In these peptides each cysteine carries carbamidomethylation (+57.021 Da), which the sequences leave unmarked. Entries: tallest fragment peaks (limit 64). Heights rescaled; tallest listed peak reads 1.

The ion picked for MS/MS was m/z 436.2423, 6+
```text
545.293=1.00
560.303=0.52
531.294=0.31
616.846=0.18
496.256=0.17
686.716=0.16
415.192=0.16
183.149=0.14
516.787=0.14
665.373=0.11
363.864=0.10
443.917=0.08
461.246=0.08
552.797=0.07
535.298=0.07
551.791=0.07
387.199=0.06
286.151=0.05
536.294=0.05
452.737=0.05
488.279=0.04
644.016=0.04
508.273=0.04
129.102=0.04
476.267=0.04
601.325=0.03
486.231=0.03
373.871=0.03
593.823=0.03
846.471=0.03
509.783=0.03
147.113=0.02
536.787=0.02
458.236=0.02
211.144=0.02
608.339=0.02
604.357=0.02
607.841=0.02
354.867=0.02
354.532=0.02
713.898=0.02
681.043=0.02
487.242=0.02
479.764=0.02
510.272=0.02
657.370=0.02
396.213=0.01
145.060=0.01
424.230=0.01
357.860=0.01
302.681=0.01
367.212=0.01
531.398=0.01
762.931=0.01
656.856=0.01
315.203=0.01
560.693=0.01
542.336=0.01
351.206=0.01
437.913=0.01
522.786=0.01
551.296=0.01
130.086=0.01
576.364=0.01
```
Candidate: REEAPS(-h2o)LRPAPPPISGGGYRARPAK
Confidence in the match: strong
Mods: dehydration on S6 | Chemical formula: C115H186N38O32 | Calculated monoisotopic mass: 2611.4095 Da | Mass error: +0.2 ppm | Intensity explained: 73% | Cleavages seen: 14 of 24 | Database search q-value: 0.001 | Protein match: Fibrinogen beta chain (FGB, P02675) | Location: 53-77 | Neutral mass: 2611.410 Da
Fragment annotation: 129.102 is y1-H2O, 130.086 is y1-NH3, 145.060 is internal-SG, 147.113 is y1, 183.149 is internal-PI-CO, 211.144 is internal-PI, 286.151 is b2, 315.203 is y3, 363.864 is b10^3+, 367.212 is y22^6+, 373.871 is y11^3+, 387.199 is a3, 396.213 is b11^3+, 415.192 is b3, 443.917 is y13^3+, 452.737 is b8-NH3^2+, 458.236 is a4, 461.246 is b8^2+, 476.267 is y14^3+, 479.764 is y9-NH3^2+, 486.231 is b4, 488.279 is y9^2+, 508.273 is y10-NH3^2+, 516.787 is y10^2+, 542.336 is y5, 545.293 is b10^2+, 551.296 is y11-H2O^2+, 551.791 is y11-NH3^2+, 560.303 is y11^2+, 593.823 is b11^2+, 604.357 is internal-PS(-h2o)LRPA, 607.841 is y12-H2O^2+, 608.339 is y12-NH3^2+, 616.846 is y12^2+, 656.856 is y13-NH3^2+, 665.373 is y13^2+, 713.898 is y14^2+, 846.471 is y17^2+

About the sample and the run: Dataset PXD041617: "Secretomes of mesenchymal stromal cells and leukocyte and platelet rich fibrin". This sample is of Homo sapiens origin. Recorded for this sample: material: L-PRF conditioned medium; extract: conditioned medium, 3 kDa ultrafiltration. Cleaved with trypsin. MS instrument: LTQ Orbitrap Elite | fragmentation: HCD.